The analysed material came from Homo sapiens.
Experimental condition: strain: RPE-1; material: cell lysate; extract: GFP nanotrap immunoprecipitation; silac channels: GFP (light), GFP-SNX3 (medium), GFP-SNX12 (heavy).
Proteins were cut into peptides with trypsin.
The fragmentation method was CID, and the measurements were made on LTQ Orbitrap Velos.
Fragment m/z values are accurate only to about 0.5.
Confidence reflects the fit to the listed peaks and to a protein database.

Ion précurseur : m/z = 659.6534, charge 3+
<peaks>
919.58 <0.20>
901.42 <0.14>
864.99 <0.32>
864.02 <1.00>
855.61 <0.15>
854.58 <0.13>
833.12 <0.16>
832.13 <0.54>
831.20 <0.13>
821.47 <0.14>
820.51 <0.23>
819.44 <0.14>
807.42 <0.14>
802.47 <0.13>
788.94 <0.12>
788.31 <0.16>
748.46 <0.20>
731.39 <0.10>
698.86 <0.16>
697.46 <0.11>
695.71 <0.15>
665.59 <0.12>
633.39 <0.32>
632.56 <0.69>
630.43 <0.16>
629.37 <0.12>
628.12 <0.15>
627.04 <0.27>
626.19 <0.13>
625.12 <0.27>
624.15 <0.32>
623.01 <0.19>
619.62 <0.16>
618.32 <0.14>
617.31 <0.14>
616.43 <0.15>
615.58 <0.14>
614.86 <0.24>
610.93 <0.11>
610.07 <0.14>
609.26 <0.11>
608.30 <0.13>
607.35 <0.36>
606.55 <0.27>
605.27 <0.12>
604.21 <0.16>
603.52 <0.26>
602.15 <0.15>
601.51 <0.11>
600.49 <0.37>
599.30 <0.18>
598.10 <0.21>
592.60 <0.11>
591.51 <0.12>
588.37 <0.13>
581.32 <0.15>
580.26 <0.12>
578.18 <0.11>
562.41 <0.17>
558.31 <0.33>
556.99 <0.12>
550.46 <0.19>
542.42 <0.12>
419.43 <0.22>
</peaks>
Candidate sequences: {"NK[Label:13C(6)15N(2)]SNEDQSM[Oxidation]GNWQIK[Label:13C(6)15N(2)]R[Label:13C(6)15N(4)]": "50%", "another sequence or form": "50%"}
Precursor neutral mass: 1975.938 Da
Assignments: 864.02 y14++ | 558.31 b10++ | 748.46 y5 | 919.58 y7 | 562.41 y4 | 698.86 y11++ | 581.32 b5